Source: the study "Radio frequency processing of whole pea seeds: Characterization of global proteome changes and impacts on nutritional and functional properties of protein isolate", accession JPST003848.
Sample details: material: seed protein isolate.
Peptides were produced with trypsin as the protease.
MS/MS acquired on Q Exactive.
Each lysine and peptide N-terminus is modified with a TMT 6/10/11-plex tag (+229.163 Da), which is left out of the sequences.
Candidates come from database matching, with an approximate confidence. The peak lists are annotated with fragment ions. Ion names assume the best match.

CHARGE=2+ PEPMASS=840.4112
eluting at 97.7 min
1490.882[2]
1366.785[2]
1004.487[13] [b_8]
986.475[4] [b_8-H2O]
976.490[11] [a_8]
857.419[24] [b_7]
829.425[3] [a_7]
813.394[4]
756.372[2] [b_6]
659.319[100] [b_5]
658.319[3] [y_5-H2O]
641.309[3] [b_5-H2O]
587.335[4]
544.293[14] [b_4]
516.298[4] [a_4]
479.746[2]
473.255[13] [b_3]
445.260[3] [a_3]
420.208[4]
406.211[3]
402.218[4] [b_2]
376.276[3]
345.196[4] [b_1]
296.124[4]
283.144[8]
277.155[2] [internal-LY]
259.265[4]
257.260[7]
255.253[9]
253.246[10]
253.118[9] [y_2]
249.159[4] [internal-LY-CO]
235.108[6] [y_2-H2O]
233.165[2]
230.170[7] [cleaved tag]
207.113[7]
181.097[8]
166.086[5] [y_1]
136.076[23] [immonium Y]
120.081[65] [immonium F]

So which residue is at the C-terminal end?
F, that is, phenylalanine.

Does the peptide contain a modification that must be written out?
No, there is none to report.

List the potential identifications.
{"DGAADPTFLYFSF": "very strong"}

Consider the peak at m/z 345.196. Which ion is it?
The ion observed at m/z 345.196 is b_1. It represents the first residue (D), charge 1+.

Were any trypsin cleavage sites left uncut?
None present.

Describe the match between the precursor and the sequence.
Taking 840.4114 as the calculated m/z, the error equals -0.2 ppm.

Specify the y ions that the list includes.
y1 and y2.